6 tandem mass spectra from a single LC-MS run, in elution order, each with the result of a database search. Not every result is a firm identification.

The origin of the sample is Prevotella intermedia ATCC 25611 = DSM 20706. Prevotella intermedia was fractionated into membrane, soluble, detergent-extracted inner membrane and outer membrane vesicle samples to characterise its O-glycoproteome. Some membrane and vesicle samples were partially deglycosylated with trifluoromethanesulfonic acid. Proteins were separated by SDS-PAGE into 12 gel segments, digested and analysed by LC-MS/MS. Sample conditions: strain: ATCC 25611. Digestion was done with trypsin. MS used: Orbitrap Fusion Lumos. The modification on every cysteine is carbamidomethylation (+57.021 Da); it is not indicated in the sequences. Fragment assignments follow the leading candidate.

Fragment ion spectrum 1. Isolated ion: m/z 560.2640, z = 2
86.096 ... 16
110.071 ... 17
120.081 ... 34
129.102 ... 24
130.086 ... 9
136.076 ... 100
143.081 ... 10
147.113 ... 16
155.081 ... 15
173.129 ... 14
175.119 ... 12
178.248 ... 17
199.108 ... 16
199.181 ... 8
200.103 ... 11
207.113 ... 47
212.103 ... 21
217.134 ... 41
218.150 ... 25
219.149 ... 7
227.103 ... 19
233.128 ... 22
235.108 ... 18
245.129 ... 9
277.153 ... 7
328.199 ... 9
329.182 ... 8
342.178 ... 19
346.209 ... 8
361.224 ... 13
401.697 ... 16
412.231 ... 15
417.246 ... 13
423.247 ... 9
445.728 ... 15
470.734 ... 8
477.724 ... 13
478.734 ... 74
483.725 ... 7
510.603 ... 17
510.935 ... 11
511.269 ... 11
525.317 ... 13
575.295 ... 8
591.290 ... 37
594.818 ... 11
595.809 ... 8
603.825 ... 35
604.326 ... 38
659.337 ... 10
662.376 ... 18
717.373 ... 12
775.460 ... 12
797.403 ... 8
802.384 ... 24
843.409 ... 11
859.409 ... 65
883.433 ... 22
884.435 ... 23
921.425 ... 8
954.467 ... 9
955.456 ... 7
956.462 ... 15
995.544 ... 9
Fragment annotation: 136.076 imm(Y) | 175.119 y1 | 233.128 a2 | 401.697 y6 2+ | 478.734 y8 2+ | 591.290 y4 | 802.384 y6 | 859.409 y7 | 956.462 y8
Proposed sequence: YPGPNPW(diox)TR
Assignment confidence: 0.85

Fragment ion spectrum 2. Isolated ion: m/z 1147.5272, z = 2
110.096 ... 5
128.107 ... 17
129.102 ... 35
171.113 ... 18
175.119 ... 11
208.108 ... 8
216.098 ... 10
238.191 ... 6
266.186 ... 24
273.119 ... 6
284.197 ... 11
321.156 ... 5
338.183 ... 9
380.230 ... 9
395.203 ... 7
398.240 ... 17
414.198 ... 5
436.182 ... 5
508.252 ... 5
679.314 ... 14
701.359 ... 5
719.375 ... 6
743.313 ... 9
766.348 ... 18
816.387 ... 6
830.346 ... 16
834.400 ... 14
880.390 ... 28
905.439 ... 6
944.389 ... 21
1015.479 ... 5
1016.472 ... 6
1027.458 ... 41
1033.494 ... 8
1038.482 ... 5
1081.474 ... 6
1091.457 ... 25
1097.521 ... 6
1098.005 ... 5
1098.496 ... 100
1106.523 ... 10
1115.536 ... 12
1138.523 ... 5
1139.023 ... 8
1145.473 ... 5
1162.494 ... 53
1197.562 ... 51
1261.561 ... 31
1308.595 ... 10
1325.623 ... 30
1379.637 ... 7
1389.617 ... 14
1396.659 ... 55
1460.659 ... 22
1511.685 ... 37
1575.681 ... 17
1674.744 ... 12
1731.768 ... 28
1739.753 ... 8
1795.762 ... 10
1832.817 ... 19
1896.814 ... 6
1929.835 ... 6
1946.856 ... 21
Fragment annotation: 128.107 a1 | 175.119 y1 | 266.186 b2-H2O | 273.119 int(NTG) | 284.197 b2 | 321.156 y2-NH3 | 338.183 y2 | 380.230 b3-H2O | 398.240 b3 | 414.198 int(DAQV) | 436.182 int(NTGY) | 508.252 y4-CH4SO | 679.314 y6-CH4SO | 701.359 b6-H2O | 719.375 b6 | 743.313 y6 | 766.348 y7-CH4SO | 816.387 b7-H2O | 830.346 y7 | 834.400 b7 | 880.390 y8-CH4SO | 905.439 b8 | 944.389 y8 | 1015.479 b9-H2O | 1016.472 b9-NH3 | 1027.458 y9-CH4SO | 1033.494 b9 | 1091.457 y9 | 1098.496 y10-CH4SO | 1115.536 b10-NH3 | 1138.523 prec-H2O 2+ | 1139.023 prec-NH3 2+ | 1145.473 y10-NH3 | 1162.494 y10 | 1197.562 y11-CH4SO | 1261.561 y11 | 1325.623 y12-CH4SO | 1389.617 y12 | 1396.659 y13-CH4SO | 1460.659 y13 | 1511.685 y14-CH4SO | 1575.681 y14 | 1674.744 y15-CH4SO | 1731.768 y16-CH4SO | 1795.762 y16 | 1832.817 y17-CH4SO | 1896.814 y17 | 1946.856 y18-CH4SO
Proposed sequence: (ac)-LKNTGYDAQVAFNSGNSM(ox)YR
Assignment confidence: 0.90

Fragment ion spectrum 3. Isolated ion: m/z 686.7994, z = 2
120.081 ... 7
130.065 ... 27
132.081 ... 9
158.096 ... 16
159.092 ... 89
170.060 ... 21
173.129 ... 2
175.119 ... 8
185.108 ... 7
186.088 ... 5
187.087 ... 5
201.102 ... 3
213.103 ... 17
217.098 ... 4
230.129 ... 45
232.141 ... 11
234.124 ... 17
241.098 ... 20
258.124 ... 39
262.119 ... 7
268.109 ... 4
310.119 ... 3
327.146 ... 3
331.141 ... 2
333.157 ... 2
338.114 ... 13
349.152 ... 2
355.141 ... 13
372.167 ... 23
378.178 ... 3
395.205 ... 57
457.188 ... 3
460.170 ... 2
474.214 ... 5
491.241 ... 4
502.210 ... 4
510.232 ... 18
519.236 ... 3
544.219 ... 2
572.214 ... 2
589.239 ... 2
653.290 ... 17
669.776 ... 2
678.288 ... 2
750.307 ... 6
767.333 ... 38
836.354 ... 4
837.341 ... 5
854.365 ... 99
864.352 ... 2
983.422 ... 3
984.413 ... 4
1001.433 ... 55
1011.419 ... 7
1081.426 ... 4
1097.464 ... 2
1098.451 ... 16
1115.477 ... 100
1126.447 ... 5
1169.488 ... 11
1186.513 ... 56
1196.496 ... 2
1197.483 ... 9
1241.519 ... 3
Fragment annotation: 120.081 imm(F) | 159.092 imm(W) | 175.119 y1 | 186.088 int(AN) | 230.129 a2 | 232.141 y2 | 234.124 int(NF-CO) | 258.124 b2 | 262.119 int(NF) | 327.146 y5 2+ | 331.141 int(NFS-H2O) | 333.157 int(ANF) | 349.152 int(NFS) | 355.141 b3-NH3 | 372.167 b3 | 378.178 y3-NH3 | 395.205 y3 | 460.170 int(SNE(me)D) | 491.241 a4 | 502.210 b4-NH3 | 510.232 y4 | 519.236 b4 | 589.239 b5-NH3 | 653.290 y5 | 678.288 prec-NH3 2+ | 750.307 y6-NH3 | 767.333 y6 | 836.354 y7-H2O | 837.341 y7-NH3 | 854.365 y7 | 983.422 y8-H2O | 984.413 y8-NH3 | 1001.433 y8 | 1097.464 y9-H2O | 1098.451 y9-NH3 | 1115.477 y9 | 1169.488 y10-NH3 | 1186.513 y10
Proposed sequence: WANFSNE(me)DYGR
Assignment confidence: 0.90

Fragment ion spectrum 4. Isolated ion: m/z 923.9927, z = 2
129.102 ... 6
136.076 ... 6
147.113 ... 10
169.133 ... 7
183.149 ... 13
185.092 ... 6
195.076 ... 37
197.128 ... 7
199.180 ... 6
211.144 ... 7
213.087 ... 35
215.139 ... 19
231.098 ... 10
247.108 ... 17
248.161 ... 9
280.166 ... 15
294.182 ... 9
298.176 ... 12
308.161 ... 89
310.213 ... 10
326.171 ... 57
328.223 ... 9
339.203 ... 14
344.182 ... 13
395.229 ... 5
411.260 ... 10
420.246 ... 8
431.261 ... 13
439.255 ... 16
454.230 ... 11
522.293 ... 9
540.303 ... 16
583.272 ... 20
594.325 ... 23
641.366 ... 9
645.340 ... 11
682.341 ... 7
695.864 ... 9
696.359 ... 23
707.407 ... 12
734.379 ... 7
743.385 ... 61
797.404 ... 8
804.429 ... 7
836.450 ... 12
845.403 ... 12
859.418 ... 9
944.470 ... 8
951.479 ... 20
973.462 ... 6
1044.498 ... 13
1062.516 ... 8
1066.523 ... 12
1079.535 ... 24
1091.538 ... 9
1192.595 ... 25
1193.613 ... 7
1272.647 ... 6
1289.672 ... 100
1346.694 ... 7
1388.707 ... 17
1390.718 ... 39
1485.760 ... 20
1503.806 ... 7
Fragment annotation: 129.102 y1-H2O | 136.076 imm(Y) | 147.113 y1 | 183.149 int(PI-CO) | 197.128 int(IT-H2O) | 211.144 int(PI) | 213.087 b2-H2O | 215.139 int(IT) | 231.098 b2 | 310.213 int(LIT-H2O) | 326.171 b3-H2O | 328.223 int(LIT) | 339.203 int(PIQ) | 344.182 b3 | 431.261 y4 | 439.255 b4-H2O | 454.230 int(PIQD) | 540.303 b5-H2O | 583.272 int(PIQDE) | 594.325 y5 | 645.340 y11 2+ | 695.864 y12 2+ | 696.359 int(PIQDEI) | 707.407 y6 | 836.450 y7 | 951.479 y8 | 1062.516 y9-NH3 | 1079.535 y9 | 1272.647 y11-NH3 | 1289.672 y11 | 1390.718 y12 | 1503.806 y13
Proposed sequence: (ac)-TSLITPIQDEIYNAVK
Assignment confidence: 0.50

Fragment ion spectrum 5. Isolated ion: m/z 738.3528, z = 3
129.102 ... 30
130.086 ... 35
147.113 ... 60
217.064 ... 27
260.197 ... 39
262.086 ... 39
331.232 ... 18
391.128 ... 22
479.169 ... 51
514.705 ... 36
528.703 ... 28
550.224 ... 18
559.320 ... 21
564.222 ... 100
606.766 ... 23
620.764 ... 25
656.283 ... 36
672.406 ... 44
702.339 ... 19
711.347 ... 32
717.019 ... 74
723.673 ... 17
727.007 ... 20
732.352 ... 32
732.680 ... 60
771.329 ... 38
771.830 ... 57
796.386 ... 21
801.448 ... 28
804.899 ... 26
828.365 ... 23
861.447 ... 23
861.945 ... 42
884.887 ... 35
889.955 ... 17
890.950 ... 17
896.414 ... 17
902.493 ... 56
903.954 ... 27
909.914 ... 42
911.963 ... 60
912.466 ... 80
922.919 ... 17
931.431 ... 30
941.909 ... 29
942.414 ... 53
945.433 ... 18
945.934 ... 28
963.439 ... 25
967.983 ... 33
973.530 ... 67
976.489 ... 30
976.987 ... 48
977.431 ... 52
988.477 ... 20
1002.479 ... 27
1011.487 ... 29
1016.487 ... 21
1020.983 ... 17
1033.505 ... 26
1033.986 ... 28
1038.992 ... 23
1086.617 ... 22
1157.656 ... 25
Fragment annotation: 129.102 y1-H2O | 130.086 y1-NH3 | 147.113 y1 | 260.197 y2 | 262.086 b2 | 331.232 y3 | 391.128 b3 | 559.320 y5 | 672.406 y6 | 717.019 prec-CH4SO 3+ | 732.352 prec-H2O 3+ | 732.680 prec-NH3 3+ | 796.386 y15-NH3 2+ | 801.448 y7 | 804.899 y15 2+ | 861.447 y16 2+ | 861.945 y16 2+ 13C | 902.493 y8 | 911.963 y17 2+ | 912.466 y17 2+ 13C | 967.983 y18-NH3 2+ | 973.530 y9 | 976.489 y18 2+ | 976.987 y18 2+ 13C | 1033.505 y19 2+ | 1086.617 y10 | 1157.656 y11
Proposed sequence: M(ox)NETLQEGVALATEINNALK with a calcium ion in place of two protons (+37.947 Da) (unlocalised)
Assignment confidence: 0.90

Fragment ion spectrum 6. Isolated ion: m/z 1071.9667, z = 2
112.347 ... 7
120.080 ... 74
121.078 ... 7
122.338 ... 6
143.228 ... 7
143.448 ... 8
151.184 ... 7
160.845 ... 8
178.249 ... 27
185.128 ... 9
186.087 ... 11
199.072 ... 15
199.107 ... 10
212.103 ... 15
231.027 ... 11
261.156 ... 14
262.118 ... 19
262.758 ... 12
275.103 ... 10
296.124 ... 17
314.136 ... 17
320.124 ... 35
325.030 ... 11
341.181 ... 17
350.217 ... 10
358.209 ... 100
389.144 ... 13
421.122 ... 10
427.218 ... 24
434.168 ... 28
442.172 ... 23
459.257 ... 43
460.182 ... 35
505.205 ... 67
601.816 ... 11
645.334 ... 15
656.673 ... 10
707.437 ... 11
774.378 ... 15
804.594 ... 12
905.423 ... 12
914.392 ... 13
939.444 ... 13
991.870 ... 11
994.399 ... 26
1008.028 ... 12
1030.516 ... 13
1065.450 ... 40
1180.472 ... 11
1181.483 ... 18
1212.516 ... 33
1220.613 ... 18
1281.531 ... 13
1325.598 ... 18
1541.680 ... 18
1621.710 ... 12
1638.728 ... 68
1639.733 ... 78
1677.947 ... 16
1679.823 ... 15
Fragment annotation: 120.080 imm(F) | 186.087 int(NA) | 199.107 int(TP) | 212.103 int(PN) | 261.156 y2 | 262.118 int(FN) | 296.124 int(PSE-H2O) | 314.136 int(PSE) | 320.124 b3 | 341.181 y3-NH3 | 358.209 y3 | 421.122 int(CME) | 427.218 int(PSEL) | 434.168 b4 | 459.257 y4 | 505.205 b5 | 645.334 y5 | 774.378 y6 | 905.423 y7 | 914.392 b9-NH3 | 1065.450 y8 | 1212.516 y9 | 1325.598 y10 | 1541.680 y12 | 1621.710 y13-NH3 | 1638.728 y13 | 1639.733 y13 13C
Proposed sequence: N(deam)GFNAPSELFCMEWTPNK
Assignment confidence: 0.95